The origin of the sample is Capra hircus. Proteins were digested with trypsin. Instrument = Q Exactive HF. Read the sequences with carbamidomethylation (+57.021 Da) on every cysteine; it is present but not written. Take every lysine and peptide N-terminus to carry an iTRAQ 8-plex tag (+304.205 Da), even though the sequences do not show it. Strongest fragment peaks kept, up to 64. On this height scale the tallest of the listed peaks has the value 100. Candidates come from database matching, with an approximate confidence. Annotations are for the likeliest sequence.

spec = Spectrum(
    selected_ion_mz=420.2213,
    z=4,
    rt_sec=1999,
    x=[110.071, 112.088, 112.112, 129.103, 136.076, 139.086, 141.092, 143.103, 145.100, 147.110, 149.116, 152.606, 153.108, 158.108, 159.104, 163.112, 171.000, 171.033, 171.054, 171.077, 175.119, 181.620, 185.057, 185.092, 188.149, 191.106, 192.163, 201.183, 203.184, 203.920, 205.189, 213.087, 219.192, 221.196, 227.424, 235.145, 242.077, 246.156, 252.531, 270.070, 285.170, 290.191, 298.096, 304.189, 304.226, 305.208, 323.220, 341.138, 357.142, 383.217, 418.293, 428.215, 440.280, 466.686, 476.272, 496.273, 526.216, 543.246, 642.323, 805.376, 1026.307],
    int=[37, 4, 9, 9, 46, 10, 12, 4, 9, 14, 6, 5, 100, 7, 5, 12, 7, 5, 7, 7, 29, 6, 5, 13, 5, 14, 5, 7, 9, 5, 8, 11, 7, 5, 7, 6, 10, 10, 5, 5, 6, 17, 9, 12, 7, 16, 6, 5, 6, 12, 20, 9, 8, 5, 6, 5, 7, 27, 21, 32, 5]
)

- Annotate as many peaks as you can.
  175.119 y1 +R | 246.156 y2 +A | 383.217 y3 +H | 543.246 y4 +C | 642.323 y5 +V | 805.376 y6 +Y | 418.293 b1 +L | 526.216 y4-NH3 | 357.142 PDSG internal | 110.071 imm H | 112.088 imm R-NH3 | 136.076 imm Y

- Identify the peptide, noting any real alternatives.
  LPDSGVYVCHAR
Match probability: 0.99